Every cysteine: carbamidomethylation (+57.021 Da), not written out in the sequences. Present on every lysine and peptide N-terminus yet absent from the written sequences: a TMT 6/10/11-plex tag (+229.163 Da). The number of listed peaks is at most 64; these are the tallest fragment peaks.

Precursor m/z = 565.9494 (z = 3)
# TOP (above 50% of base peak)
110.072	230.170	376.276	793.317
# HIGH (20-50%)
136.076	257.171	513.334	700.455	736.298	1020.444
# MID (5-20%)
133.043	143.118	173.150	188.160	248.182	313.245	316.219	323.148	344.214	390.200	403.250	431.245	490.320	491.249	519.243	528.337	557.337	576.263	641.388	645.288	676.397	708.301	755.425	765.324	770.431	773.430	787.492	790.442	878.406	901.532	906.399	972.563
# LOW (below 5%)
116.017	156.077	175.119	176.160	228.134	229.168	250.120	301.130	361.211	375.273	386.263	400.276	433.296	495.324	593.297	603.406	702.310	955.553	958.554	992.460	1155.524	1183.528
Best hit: CEGCGLNYHK (almost certain)
PTMs: only the fixed ones
Calculated monoisotopic mass: 1694.8274 Da
Bond coverage: 9 of 9
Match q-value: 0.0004
Measured neutral mass: 1694.826 Da
Order taken from the database: none
Identified fragments: 230.170 = tag ion; 376.276 = y1; 793.317 = b5; 110.072 = imm(H); 513.334 = y2; 136.076 = imm(Y); 257.171 = y2^2; 736.298 = b4; 1020.444 = b7; 519.243 = b2; 576.263 = b3; 906.399 = b6; 878.406 = a6; 676.397 = y3; 708.301 = a4; 390.200 = b1; 790.442 = y4; 765.324 = a5; 133.043 = imm(C(cam)); 491.249 = a2; 301.130 = internal YH; 495.324 = y2-H2O; 228.134 = internal LN

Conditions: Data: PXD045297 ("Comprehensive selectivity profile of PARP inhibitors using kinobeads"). organism=Homo sapiens. Sample conditions: material: lysate mix of HEK293, K-562, HepG2 cells and placenta; method: kinobeads pull-down, TMT labelled. Peptides were produced with trypsin as the protease.